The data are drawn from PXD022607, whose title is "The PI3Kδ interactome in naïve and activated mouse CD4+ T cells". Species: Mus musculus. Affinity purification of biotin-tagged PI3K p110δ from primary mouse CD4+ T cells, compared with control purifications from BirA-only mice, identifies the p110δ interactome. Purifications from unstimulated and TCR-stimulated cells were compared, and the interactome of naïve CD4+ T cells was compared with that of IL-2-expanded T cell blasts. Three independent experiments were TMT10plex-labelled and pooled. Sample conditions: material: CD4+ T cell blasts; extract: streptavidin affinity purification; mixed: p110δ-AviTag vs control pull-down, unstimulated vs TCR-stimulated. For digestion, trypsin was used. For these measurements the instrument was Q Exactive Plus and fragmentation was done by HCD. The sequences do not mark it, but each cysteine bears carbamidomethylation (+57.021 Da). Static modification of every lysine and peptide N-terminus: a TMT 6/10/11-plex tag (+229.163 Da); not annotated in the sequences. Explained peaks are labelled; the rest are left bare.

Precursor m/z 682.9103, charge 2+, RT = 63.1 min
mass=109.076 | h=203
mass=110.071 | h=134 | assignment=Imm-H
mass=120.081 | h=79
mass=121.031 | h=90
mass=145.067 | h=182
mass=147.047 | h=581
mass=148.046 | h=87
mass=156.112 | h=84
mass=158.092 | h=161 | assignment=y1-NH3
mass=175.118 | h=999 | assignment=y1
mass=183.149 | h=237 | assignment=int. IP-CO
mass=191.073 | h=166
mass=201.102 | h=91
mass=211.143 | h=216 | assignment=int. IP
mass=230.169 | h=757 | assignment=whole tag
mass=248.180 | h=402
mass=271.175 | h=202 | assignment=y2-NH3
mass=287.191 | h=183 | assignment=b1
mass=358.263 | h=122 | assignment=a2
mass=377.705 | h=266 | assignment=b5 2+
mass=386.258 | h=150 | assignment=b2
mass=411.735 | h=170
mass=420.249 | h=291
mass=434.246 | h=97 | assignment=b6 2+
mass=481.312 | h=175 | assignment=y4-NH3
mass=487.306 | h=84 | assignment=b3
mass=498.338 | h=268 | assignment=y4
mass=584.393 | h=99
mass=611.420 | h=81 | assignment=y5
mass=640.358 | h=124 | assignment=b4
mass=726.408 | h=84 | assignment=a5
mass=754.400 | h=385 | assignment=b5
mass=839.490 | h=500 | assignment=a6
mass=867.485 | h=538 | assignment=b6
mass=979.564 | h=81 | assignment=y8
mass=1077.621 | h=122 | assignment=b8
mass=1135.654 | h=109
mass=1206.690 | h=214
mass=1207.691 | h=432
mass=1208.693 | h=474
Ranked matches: {"GVTH[Oxidation]NIPLLR": "90%"}
Modifications: oxidation on H4 | Elemental formula: C58[13C]4H106N17[15N]O16 | Calculated monoisotopic mass: 1363.8139 Da | Precursor mass error: -5.7 ppm | Cleavages seen: 8 of 9 | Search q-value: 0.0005 | Protein match: Propionyl-CoA carboxylase alpha chain, mitochondrial (Pcca, Q91ZA3) | Protein's organism: Mus musculus | Observed mass: 1363.806 Da | Order not fixed by the main ion series: P7-L8